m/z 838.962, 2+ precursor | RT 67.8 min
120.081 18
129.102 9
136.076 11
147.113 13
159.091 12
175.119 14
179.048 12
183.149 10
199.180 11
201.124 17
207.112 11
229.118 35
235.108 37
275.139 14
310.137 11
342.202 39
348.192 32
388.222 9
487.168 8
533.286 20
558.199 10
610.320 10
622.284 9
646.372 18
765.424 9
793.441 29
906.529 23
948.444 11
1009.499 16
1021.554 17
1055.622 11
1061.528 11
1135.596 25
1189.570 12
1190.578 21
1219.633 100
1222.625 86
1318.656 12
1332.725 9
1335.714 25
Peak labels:
342.20 → b3
229.12 → b2
793.44 → y6
1335.71 → y11
906.53 → y7
533.29 → y4
646.37 → y5
120.08 → immonium F
201.12 → a2
175.12 → y1
610.32 → y10-NH3++
Best match: LDLVSNELFINMLR - 50% / LDVLSNELFINMLR - 25%
The order of two neighbouring residues is in doubt.

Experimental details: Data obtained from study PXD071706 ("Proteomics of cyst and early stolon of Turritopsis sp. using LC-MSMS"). Sample conditions: organism: Turritopsis sp; material: early stolon; treatment: mechanical injury. Protease used: trypsin. Spectra from LTQ Orbitrap, fragmentation method HCD.